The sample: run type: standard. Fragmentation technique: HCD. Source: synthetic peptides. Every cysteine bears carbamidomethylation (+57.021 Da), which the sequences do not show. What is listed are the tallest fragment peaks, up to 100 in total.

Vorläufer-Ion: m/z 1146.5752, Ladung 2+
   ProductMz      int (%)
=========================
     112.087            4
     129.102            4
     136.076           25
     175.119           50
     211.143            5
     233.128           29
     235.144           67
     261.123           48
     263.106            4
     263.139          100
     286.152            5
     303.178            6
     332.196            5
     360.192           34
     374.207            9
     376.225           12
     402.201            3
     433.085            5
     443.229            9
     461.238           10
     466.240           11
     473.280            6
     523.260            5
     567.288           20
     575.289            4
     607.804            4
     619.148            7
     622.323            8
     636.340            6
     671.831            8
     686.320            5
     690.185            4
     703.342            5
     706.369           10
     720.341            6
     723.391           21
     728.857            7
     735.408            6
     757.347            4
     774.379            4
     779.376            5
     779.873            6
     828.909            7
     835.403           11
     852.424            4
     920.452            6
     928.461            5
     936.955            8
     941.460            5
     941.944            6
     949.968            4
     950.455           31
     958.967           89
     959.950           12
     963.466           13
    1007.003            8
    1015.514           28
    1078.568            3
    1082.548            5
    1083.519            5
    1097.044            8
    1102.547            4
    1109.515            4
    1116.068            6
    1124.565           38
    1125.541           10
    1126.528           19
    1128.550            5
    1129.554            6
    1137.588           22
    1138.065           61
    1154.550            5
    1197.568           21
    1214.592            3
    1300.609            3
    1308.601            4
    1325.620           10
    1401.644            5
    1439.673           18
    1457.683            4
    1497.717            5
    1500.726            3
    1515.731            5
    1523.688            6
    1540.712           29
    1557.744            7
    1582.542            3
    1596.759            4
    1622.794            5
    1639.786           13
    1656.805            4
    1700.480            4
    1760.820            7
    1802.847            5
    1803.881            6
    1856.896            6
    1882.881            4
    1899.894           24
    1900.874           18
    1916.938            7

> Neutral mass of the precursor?
Using (m/z − 1.00728) × 2, the mass is 2291.136 Da.

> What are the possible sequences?
VYLPYVTNQAYQERTYQR (0.99)

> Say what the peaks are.
112.087 imm R-NH3; 136.076 imm Y; 175.119 y1+; 211.143 internal-LP; 233.128 internal-PY-CO; 235.144 a2+; 261.123 internal-PY; 263.139 b2+; 286.152 y2-NH3+; 303.178 y2+; 360.192 internal-PYV; 374.207 internal-YLP; 376.225 b3+; 443.229 internal-VTNQ; 461.238 internal-PYVT; 466.240 y3+; 473.280 b4+; 567.288 y4+; 607.804 y9++; 636.340 b5+; 671.831 y10++; 703.342 internal-PYVTNQ; 706.369 y5-NH3+; 720.341 y11-NH3++; 723.391 y5+; 728.857 y11++; 735.408 b6+; 779.376 y12++; 779.873 y12++ 13C; 828.909 y13++; 835.403 y6-NH3+; 852.424 y6+; 949.968 y15-H2O++; 950.455 y15-NH3++; 958.967 y15++; 963.466 y7-NH3+; 1007.003 y16-NH3++; 1015.514 y16++; 1078.568 b9+; 1097.044 y17++; 1125.541 y8-H2O+; 1126.528 y8-NH3+; 1137.588 parent-H2O++; 1138.065 parent-NH3++; 1197.568 y9-NH3+; 1214.592 y9+; 1325.620 y10-NH3+; 1439.673 y11-NH3+; 1540.712 y12-NH3+; 1557.744 y12+; 1639.786 y13-NH3+; 1656.805 y13+; 1802.847 y14-NH3+; 1899.894 y15-NH3+; 1916.938 y15+

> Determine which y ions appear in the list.
y1, y2, y3, y4, y5, y6, y9, y10, y11, y12, y13, y15, y16 and y17.

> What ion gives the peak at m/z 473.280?
m/z: 473.280 | Ion: b4+ | Description: the first 4 residues (VYLP), charge 1+

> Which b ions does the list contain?
b2, b3, b4, b5, b6 and b9.